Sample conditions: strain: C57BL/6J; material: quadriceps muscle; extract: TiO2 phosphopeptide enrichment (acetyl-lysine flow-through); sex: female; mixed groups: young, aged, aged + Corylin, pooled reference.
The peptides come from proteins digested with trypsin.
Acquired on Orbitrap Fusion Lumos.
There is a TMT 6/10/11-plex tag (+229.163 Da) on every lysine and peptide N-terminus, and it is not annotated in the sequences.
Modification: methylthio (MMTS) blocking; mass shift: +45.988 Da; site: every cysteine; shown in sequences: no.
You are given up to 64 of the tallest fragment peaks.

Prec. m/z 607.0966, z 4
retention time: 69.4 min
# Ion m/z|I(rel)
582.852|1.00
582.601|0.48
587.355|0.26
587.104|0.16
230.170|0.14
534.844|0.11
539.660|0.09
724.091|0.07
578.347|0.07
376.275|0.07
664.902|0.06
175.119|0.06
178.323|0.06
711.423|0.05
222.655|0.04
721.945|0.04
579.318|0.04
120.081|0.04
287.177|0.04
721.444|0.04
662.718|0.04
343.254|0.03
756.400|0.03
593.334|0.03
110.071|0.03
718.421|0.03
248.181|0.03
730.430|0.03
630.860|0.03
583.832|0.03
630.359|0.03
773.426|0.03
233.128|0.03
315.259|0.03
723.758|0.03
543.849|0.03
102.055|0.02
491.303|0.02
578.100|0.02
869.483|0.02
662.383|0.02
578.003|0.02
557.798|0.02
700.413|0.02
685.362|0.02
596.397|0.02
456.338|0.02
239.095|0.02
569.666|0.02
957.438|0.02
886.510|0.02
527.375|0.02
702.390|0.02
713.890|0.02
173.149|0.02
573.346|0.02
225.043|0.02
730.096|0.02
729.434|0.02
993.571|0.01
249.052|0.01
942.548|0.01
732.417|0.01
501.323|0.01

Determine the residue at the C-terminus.
Arginine (R)

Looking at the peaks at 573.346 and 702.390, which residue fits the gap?
Observed 129.044, residue mass 129.043, matched to glutamate (E).

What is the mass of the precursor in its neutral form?
2424.357 Da. Working: subtract the proton mass 1.00728 from the m/z, then multiply by 4.

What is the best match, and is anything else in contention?
ILAS[Phospho]DKPYILAEELRR
Assignment confidence: 98%

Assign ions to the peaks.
{"175.119": "y1", "222.655": "y3²⁺", "573.346": "y4", "287.177": "y4²⁺", "702.390": "y5", "773.426": "y6", "886.510": "y7", "630.359": "y10²⁺", "539.660": "y11³⁺", "578.003": "y12³⁺", "343.254": "b1", "456.338": "b2", "527.375": "b3", "583.832": "b6²⁺", "713.890": "b8²⁺", "685.362": "y5-NH3", "756.400": "y6-NH3", "869.483": "y7-NH3", "596.397": "b4-H3PO4", "711.423": "b5-H3PO4", "534.844": "b6-H3PO4²⁺", "664.902": "b8-H3PO4²⁺", "721.444": "b9-H3PO4²⁺", "942.548": "b13-H3PO4²⁺", "315.259": "a1", "582.601": "p-H3PO4⁴⁺", "102.055": "Imm-E", "230.170": "whole tag", "582.852": "p-H3PO4⁴⁺ M+1", "630.860": "y10²⁺ M+1", "721.945": "b9-H3PO4²⁺ M+1"}

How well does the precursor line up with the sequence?
Against the calculated m/z of 607.0960, the error is +1.1 ppm.

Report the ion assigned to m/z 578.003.
The m/z 578.003 peak is y12³⁺, meaning the last 12 residues (DKPYILAEELRR), charge 3+.

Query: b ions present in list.
b1, b2, b3, b6 and b8.